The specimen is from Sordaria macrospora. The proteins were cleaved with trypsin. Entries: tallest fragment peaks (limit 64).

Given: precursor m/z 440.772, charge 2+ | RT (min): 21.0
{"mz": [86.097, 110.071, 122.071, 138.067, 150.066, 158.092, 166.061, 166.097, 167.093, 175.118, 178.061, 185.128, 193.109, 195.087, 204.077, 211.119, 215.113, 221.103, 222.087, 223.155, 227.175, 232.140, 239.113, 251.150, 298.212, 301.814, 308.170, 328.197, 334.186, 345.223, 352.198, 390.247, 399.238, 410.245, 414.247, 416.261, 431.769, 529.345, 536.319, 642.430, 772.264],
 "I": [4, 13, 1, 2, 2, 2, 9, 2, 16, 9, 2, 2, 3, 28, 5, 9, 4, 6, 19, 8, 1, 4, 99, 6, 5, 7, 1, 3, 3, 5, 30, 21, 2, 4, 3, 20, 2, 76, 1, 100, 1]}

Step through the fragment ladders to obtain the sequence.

Precursor at m/z 440.772 and 2+, hence neutral mass 879.529 Da.

Reading the y ions from the C-terminus, with water plus a proton (19.018) as the start:
y1 175.118: +156.100 = R
y2 232.140: +57.022 = G
y3 345.223: +113.083 = L/I
y4 416.261: +71.038 = A
y5 529.345: +113.084 = L/I
y6 642.430: +113.085 = L/I
Delta (MH+ - last y): 238.11 = tentatively H + T, order unknown

b ions read from the N-terminal end; the starting point is a proton (1.007):
b2 239.113: +238.106 = tentatively H + T, order unknown
b3 352.198: +113.085 = L/I
b5 536.319: +184.121 = tentatively A + L/I, order unknown
Difference between MH+ less water and the last b ion: 326.21 = a stretch that the mass alone does not identify

The steps fix {238.106}LLALGR, where a mass stands for residues that they leave open. L is written for L/I.

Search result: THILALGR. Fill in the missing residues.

TH weighs 238.107, for the gap of 238.106.
Peptide mass: 879.529 Da (calculated).

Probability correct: 99%
Peak labels: 642.430 is y6, 239.113 is b2, 529.345 is y5, 352.198 is b3, 390.247 is y7^2, 416.261 is y4, 110.071 is imm. H, 211.119 is a2, 175.118 is y1, 223.155 is int HI-CO, 221.103 is b2-H2O, 251.150 is int HI, 298.212 is int ILA, 345.223 is y3, 215.113 is y2-NH3, 86.097 is imm. L/I, 232.140 is y2, 328.197 is y3-NH3, 334.186 is b3-H2O, 399.238 is y4-NH3, 185.128 is int LA, 431.769 is precursor-H2O^2, 158.092 is y1-NH3, 536.319 is b5, 227.175 is int IL